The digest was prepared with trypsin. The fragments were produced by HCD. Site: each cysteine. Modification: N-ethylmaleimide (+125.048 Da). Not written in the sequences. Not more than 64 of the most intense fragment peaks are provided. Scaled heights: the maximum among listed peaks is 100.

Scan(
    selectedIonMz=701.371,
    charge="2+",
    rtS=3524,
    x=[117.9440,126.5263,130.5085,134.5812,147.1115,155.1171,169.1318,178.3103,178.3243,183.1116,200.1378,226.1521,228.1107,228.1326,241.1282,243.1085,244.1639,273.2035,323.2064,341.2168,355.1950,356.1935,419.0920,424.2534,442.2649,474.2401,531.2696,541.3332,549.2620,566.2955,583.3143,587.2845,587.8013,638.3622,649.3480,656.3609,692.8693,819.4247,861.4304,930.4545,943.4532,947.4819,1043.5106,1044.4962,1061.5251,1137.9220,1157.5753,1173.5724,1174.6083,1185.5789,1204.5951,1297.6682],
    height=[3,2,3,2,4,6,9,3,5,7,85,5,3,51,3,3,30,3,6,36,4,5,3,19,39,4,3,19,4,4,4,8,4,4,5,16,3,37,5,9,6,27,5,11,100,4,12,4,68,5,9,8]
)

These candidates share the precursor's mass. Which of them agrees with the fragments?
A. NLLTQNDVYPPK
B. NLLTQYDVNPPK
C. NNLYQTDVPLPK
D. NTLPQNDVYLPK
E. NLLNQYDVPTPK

E = NLLNQYDVPTPK.

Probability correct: 99%
Matched peaks: y1 (147.1115) | a2 (200.1378) | y2-H2O (226.1521) | b2 (228.1326) | NQ internal (243.1085) | y2 (244.1639) | b3-H2O (323.2064) | b3 (341.2168) | LNQ internal (356.1935) | y4-H2O (424.2534) | y4 (442.2649) | y8^2+ (474.2401) | y9^2+ (531.2696) | y5 (541.3332) | b5-NH3 (566.2955) | b5 (583.3143) | y10^2+ (587.8013) | y6 (656.3609) | y7 (819.4247) | y8-NH3 (930.4545) | b8-NH3 (943.4532) | y8 (947.4819) | y9-H2O (1043.5106) | y9-NH3 (1044.4962) | y9 (1061.5251) | y10-NH3 (1157.5753) | y10 (1174.6083)